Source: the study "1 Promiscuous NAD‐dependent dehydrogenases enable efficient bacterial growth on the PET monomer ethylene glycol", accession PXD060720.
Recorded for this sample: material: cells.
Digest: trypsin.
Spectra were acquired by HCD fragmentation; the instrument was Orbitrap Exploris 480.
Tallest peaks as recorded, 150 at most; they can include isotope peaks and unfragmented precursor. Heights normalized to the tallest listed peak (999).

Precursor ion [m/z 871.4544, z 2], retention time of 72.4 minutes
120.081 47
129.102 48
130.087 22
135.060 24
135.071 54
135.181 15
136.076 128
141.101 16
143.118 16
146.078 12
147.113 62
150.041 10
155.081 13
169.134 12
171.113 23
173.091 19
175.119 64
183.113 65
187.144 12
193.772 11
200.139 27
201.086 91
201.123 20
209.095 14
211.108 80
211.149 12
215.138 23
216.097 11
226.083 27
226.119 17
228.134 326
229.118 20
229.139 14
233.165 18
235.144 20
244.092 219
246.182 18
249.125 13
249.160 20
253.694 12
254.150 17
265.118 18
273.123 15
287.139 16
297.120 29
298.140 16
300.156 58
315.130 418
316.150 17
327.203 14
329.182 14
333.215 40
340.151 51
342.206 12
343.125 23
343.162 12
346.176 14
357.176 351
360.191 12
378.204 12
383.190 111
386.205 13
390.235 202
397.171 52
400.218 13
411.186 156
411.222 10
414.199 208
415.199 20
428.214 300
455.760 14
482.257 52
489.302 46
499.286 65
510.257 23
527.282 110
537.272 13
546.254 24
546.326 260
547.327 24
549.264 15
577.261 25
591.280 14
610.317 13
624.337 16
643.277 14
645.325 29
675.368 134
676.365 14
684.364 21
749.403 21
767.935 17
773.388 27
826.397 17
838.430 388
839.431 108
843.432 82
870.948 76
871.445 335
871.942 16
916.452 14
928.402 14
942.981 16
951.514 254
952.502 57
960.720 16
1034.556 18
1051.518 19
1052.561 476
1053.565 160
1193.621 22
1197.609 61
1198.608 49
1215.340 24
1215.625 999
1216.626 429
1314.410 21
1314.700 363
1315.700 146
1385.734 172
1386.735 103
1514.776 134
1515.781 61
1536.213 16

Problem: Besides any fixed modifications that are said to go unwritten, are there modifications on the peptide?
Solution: No modifications to list.

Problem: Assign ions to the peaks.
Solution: 147.11 is y1, 246.18 is y2, 333.22 is y3, 390.24 is y4, 489.30 is y5, 546.33 is y6, 675.37 is y7, 838.43 is y8, 951.51 is y9, 1052.56 is y10, 1215.63 is y11, 1314.70 is y12, 1385.73 is y13, 1514.78 is y14, 228.13 is b2, 357.18 is b3, 428.21 is b4, 527.28 is b5, 129.10 is y1-H2O, 130.09 is y1-NH3, 1034.56 is y10-H2O, 1197.61 is y11-H2O, 684.36 is y13-H2O++, 211.11 is b2-NH3, 340.15 is b3-NH3, 411.19 is b4-NH3, 510.26 is b5-NH3, 773.39 is b7-H2O, 200.14 is a2, 329.18 is a3, 400.22 is a4, 499.29 is a5, 143.12 is internal AV-CO, 171.11 is internal AV, 173.09 is internal EA-CO, 187.14 is internal TL-CO, 201.09 is internal EA, 215.14 is internal TL, 216.10 is internal NE-CO, 226.08 is internal NE-H2O, 244.09 is internal NE, 265.12 is internal YT, 297.12 is internal NEA-H2O, 300.16 is internal EAV, 315.13 is internal NEA, 343.16 is internal EGVG, 360.19 is internal YTL-H2O, 378.20 is internal YTL, 414.20 is internal NEAV, 136.08 is Imm-Y, 229.14 is b2 M+1, 415.20 is internal NEAV M+1, 547.33 is y6 M+1, 676.37 is y7 M+1, 839.43 is y8 M+1, 1053.57 is y10 M+1, 1198.61 is y11-H2O M+1, 1216.63 is y11 M+1, 1315.70 is y12 M+1, 1386.74 is y13 M+1, 1515.78 is y14 M+1

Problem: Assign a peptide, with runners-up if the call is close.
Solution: INEAVYTLYEGVGSVK
Assignment confidence: 0.99